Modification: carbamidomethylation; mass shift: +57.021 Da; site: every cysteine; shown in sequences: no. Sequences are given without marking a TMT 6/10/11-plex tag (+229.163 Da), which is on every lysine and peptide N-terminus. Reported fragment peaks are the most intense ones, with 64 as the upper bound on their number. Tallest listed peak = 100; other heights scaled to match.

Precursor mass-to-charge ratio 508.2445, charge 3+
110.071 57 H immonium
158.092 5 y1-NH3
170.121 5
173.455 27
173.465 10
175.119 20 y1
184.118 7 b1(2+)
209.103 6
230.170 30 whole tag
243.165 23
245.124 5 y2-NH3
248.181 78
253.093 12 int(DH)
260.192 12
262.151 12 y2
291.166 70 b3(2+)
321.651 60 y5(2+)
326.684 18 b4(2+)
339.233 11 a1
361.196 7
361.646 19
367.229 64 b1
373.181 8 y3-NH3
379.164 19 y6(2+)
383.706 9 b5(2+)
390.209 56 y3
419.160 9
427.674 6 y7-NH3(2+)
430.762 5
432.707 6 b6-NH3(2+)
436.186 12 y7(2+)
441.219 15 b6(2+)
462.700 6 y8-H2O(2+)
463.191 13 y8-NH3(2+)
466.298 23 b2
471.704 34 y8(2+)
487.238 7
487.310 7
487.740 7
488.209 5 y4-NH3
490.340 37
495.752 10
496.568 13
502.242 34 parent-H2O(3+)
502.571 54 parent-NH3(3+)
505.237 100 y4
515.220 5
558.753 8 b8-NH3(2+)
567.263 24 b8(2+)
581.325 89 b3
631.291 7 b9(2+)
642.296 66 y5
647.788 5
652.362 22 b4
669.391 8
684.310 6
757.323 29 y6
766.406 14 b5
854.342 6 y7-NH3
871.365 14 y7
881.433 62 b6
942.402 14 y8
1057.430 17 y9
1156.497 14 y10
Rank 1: HVDANDHDQSR (firm, 99%)
Mods: only the fixed ones; Error: -0.4 ppm; Matched intensity: 79%; Bond coverage: 10 of 10; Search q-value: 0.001; Source protein: Semenogelin-1 (SEMG1, P04279); Residues: 70-80; Termini: one end was not made by the enzyme

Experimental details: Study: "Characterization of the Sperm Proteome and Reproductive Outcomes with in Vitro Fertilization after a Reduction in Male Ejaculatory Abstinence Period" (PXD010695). The sample analysed here came from Homo sapiens. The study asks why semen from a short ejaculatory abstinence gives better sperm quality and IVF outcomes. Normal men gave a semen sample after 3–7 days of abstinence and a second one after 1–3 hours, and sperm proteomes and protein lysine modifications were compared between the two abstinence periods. Experimental condition: material: sperm from semen; clinical group: normal. The peptides come from proteins digested with trypsin. These are HCD spectra acquired on Orbitrap Fusion.